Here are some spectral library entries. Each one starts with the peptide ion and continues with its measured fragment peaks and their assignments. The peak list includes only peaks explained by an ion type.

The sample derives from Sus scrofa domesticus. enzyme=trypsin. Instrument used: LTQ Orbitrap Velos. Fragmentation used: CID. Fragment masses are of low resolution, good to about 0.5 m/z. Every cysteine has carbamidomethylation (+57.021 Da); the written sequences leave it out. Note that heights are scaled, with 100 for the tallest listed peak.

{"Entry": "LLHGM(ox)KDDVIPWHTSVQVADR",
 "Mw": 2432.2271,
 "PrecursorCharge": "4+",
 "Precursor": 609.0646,
 "mz": [199.2, 361.3, 364.4, 460.4, 463.8, 507.0, 513.4, 648.4, 687.5, 690.9, 705.1, 736.6, 774.5, 775.4, 875.5, 876.6, 1012.7, 1013.7],
 "height": [15, 24, 18, 29, 40, 22, 42, 100, 20, 32, 19, 49, 34, 16, 32, 15, 23, 13],
 "ion": ["a2", "y3", "b3", "y4", "b8^2+", "y9^2+", "b9^2+", "y11^2+", "y6", "y18^3+", "y12^2+", "y19^3+", "y7", "y7 M+1", "y8", "y8 M+1", "y9", "y9 M+1"]}
Assignment confidence: very high

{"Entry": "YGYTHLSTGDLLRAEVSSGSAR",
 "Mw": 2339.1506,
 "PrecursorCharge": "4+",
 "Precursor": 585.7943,
 "mz": [246.3, 390.4, 477.2, 478.3, 546.3, 548.5, 623.5, 646.3, 680.8, 709.6, 726.7, 803.4, 839.7, 889.2],
 "height": [16, 12, 33, 9, 12, 16, 12, 63, 18, 10, 100, 23, 28, 16],
 "ion": ["y2", "y4", "y5", "y5 M+1", "y6-18", "b10^2+", "y12^2+", "y7-17", "y13^2+", "y14^2+", "y21^3+", "y16^2+", "b15^2+", "b16^2+"]}
Assignment confidence: very high

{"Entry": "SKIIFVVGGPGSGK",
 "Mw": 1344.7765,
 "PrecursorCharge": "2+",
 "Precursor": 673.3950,
 "mz": [216.1, 291.2, 311.3, 329.3, 414.5, 442.3, 445.4, 451.4, 484.3, 502.3, 503.3, 541.4, 559.3, 560.3, 589.5, 590.6, 640.4, 641.4, 688.5, 689.6, 739.5, 757.5, 758.5, 787.6, 788.7, 844.7, 845.7, 901.7, 904.5, 905.5, 1017.6, 1018.5, 1130.7, 1131.8, 1142.8, 1199.8],
 "height": [16, 6, 25, 37, 6, 30, 20, 5, 11, 42, 11, 7, 100, 21, 32, 7, 6, 7, 25, 7, 5, 37, 17, 43, 15, 18, 12, 7, 87, 36, 53, 30, 49, 27, 7, 5],
 "ion": ["b2", "y3", "b3-18", "b3", "a4", "b4", "y5", "b9^2+", "y6-18", "y6", "y6 M+1", "y7-18", "y7", "y7 M+1", "b5", "b5 M+1", "y8-18", "y8-17", "b6", "b6 M+1", "y9-18", "y9", "y9 M+1", "b7", "b7 M+1", "b8", "b8 M+1", "b9", "y10", "y10 M+1", "y11", "y11 M+1", "y12", "y12 M+1", "b12", "b13"]}
Assignment confidence: very high